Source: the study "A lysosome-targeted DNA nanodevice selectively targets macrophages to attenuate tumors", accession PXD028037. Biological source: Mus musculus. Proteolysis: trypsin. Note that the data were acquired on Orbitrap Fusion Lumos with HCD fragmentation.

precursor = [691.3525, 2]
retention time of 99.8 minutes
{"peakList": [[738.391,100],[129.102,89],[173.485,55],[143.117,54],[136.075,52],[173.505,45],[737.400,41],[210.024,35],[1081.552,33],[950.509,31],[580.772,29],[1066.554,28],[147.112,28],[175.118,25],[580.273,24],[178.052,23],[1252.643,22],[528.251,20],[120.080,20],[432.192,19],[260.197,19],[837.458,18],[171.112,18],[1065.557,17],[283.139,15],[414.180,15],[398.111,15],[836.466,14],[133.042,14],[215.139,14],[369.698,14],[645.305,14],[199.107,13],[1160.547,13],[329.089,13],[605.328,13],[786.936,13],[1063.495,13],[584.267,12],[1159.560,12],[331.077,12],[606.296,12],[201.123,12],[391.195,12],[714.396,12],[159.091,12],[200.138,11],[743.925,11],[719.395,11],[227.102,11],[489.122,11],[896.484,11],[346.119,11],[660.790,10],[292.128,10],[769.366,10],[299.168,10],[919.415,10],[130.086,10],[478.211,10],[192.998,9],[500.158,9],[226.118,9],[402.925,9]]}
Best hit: GDKMNVGC(cam)FIIK
ID confidence: very strong, 99%
PTMs: carbamidomethylation on C8; Molecular formula: C60H100N16O17S2; Monoisotopic mass: 1380.6894 Da; Backbone bonds with an ion: 7 of 11; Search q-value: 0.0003; Protein: Adhesion G protein-coupled receptor E1 (Adgre1, Q61549); Residues: 507-518; Species: Mus musculus; Precursor neutral mass: 1380.690 Da; Order not fixed by the main ion series: G1-D2, G7-I10
Peak labels: {"120.080": "Imm-F", "129.102": "y1-H2O", "130.086": "y1-NH3", "133.042": "Imm-C(cam)", "147.112": "y1", "260.197": "y2", "283.139": "b3-H2O", "414.180": "b4-H2O", "432.192": "b4", "478.211": "int. GC(cam)FI", "605.328": "y10++", "645.305": "b6", "737.400": "y6", "836.466": "y7", "950.509": "y8", "1081.552": "y9"}